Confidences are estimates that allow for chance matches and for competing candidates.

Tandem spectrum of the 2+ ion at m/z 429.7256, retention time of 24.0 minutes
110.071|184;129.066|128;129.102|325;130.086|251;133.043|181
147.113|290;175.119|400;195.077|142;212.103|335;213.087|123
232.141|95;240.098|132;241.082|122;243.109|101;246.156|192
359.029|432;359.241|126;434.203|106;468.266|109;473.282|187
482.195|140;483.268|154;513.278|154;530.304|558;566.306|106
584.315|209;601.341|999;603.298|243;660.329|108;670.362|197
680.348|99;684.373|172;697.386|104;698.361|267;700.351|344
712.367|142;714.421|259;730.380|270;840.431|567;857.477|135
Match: QEAGNIAR
Probability: 99%
Other possibilities: none
Modifications: none; Chemical formula: C34H59N13O13; Mass error: +1.3 ppm; Backbone bonds with an ion: 7 of 7; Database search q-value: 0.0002; Measured neutral mass: 857.437 Da; Order not fixed by the main ion series: none
Peak annotations: 175.12 (y_1), 240.10 (b_2-H2O), 241.08 (b_2-NH3), 243.11 (int AGN), 246.16 (y_2), 359.24 (y_3), 473.28 (y_4), 482.20 (b_5-H2O), 513.28 (y_5-NH3), 530.30 (y_5), 584.32 (y_6-NH3), 601.34 (y_6), 712.37 (y_7-H2O), 730.38 (y_7)

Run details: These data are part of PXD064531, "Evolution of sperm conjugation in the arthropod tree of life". Conditions of this sample: organism: Cuerna striata; material: spermatostyles (pooled from several males); extract: SDS-PAGE gel slice, in-gel tryptic digest; fraction: gel slice 3. Protein digestion was performed with trypsin. Run on Orbitrap Fusion Lumos.